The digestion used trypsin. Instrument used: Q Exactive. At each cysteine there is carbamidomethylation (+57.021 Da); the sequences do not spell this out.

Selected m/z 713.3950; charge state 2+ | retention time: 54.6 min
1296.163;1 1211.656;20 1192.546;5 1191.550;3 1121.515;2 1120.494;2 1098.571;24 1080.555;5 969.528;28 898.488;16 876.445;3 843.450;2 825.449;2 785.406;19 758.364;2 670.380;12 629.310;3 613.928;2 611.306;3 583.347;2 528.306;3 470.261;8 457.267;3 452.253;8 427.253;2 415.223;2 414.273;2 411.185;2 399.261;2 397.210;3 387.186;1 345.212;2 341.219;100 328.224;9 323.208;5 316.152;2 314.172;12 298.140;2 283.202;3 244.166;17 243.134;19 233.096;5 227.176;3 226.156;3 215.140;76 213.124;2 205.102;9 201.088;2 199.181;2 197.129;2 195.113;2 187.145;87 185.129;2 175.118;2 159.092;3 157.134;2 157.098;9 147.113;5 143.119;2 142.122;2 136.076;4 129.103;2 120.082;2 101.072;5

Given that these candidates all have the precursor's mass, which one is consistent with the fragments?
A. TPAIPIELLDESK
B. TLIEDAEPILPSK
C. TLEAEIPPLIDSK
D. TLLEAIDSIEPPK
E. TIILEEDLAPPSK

D
Count the b and y ions that match: 1 for A, 7 for B, 4 for C, 16 for D and 5 for E.

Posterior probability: 99%
Explained peaks: 129.103 [y(1)-H2O] | 147.113 [y(1)] | 157.134 [int(AI-CO)] | 185.129 [int(AI)] | 187.145 [a(2)] | 195.113 [int(PP)] | 197.129 [b(2)-H2O] | 199.181 [int(LL-CO)] | 201.088 [int(EA)] | 215.140 [b(2)] | 226.156 [y(2)-H2O] | 227.176 [int(LL)] | 243.134 [int(LE)] | 244.166 [y(2)] | 298.140 [int(IDS-H2O)] | 314.172 [int(LEA)] | 316.152 [int(IDS)] | 323.208 [y(3)-H2O] | 328.224 [b(3)] | 341.219 [y(3)] | 387.186 [int(AIDS)] | 427.253 [int(LLEA)] | 452.253 [y(4)-H2O] | 457.267 [b(4)] | 470.261 [y(4)] | 528.306 [b(5)] | 583.347 [y(5)] | 670.380 [y(6)] | 785.406 [y(7)] | 843.450 [b(8)] | 898.488 [y(8)] | 969.528 [y(9)] | 1080.555 [y(10)-H2O] | 1098.571 [y(10)] | 1211.656 [y(11)]